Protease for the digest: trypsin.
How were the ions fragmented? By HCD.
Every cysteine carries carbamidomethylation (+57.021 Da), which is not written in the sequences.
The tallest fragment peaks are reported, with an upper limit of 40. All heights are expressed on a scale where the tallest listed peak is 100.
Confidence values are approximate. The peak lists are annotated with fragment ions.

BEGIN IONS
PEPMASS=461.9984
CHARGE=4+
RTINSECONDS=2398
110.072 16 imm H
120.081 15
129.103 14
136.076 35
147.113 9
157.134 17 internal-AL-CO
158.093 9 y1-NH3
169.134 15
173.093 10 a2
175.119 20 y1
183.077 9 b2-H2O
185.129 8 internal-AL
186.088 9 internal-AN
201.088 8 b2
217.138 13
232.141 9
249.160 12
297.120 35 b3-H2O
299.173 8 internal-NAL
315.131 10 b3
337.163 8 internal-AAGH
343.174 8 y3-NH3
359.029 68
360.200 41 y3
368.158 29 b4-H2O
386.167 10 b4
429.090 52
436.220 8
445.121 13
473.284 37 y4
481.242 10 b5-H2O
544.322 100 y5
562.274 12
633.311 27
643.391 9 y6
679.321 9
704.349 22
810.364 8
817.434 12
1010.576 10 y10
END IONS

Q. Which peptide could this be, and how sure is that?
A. EANALAAGHPAQAVAINAR [almost certain]

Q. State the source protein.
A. Spectrin beta chain, non-erythrocytic 2 (SPTBN2, O15020), residues 1021 to 1039.

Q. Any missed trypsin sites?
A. It has none.